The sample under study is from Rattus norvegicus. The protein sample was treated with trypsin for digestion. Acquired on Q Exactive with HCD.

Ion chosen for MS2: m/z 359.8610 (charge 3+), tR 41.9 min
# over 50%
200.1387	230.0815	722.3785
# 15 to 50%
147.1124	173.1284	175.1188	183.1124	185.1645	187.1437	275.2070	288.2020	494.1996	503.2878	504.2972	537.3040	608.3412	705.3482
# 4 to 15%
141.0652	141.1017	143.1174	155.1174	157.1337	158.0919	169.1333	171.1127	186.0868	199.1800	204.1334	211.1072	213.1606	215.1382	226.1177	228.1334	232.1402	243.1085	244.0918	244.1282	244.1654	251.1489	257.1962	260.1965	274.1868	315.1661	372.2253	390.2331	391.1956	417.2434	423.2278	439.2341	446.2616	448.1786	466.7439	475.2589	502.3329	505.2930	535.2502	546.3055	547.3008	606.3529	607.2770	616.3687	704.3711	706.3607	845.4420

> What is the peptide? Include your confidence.
1. GANINAFDKK (very strong)

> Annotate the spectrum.
mz,ion
147.1124,y1
275.2070,y2
390.2331,y3
537.3040,y4
608.3412,y5
722.3785,y6
475.2589,y8++
243.1085,b3
257.1962,y2-H2O
372.2253,y3-H2O
704.3711,y6-H2O
705.3482,y6-NH3
466.7439,y8-NH3++
391.1956,internal FDK
448.1786,internal NAFD